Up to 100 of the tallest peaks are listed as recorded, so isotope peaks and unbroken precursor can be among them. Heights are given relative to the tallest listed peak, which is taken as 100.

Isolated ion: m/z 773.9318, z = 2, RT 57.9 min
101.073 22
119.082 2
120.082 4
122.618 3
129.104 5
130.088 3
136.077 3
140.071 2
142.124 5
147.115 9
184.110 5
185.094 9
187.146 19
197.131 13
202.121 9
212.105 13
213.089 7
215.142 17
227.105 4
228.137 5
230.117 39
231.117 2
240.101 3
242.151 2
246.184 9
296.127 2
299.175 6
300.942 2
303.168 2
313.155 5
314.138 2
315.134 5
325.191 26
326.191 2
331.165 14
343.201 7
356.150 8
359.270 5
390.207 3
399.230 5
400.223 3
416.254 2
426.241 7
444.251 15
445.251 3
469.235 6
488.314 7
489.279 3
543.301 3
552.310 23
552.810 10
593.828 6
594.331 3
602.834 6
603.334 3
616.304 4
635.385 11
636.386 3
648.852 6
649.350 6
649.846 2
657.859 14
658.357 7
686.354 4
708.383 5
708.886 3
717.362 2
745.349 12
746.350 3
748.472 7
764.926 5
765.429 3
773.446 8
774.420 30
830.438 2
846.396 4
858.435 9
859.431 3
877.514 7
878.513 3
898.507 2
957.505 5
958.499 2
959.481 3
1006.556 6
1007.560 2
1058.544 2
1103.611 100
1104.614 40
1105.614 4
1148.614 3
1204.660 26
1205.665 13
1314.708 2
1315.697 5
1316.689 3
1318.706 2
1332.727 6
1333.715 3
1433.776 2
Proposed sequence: ITQTPEEIFEIVK [99%]
Chemical formula: C71H115N15O23 | Theoretical neutral mass: 1545.8290 Da | Error: +12.9 ppm | Species: Leuconostoc gelidum | Stretches of unproven order: none
Ion assignments:
1103.611  y(9)
1104.614  y(9) isotope
230.117  int. TQ
325.191  b(3)-H2O
1204.660  y(10)
552.310  y(9)++
101.073  imm Q
187.146  a(2)
215.142  b(2)
444.251  b(4)
657.859  y(11)-H2O++
331.165  int. TQT
197.131  b(2)-H2O
212.105  int. TQ-H2O
1205.665  y(10) isotope
745.349  int. PEEIFE
635.385  y(5)
552.810  y(9)++ isotope
147.115  y(1)
202.121  int. TQ-CO
246.184  y(2)
356.150  int. PEE
343.201  b(3)
658.357  y(11)-H2O++ isotope
748.472  y(6)
877.514  y(7)
426.241  b(4)-H2O
488.314  y(4)
469.235  int. PEEI
602.834  y(10)++
1332.727  y(11)
1006.556  y(8)
593.828  y(10)-H2O++
1315.697  y(11)-NH3
708.383  y(12)-H2O++
359.270  y(3)
764.926  precursor-H2O++
313.155  int. TQT-H2O
129.104  y(1)-H2O
1105.614  y(9) 2nd isotope
616.304  int. PEEIF
120.082  imm F
227.105  int. PE
130.088  y(1)-NH3
708.886  y(12)-H2O++ isotope
746.350  int. PEEIFE isotope
765.429  precursor-H2O++ isotope
489.279  int. FEIV
543.301  y(9)-H2O++
594.331  y(10)-H2O++ isotope
603.334  y(10)++ isotope
390.207  int. EIF
636.386  y(5) isotope
878.513  y(7) isotope
445.251  b(4) isotope
416.254  a(4)
326.191  b(3)-H2O isotope
1433.776  y(12)
1314.708  y(11)-H2O
231.117  int. TQ isotope
1007.560  y(8) isotope

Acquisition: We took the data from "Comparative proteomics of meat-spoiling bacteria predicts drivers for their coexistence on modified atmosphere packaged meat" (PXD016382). Conditions of this sample: material: bacterial cells; medium: meat simulation medium; time: exponential growth phase. Protease used: trypsin. How were the spectra acquired? On Q Exactive HF-X, using HCD.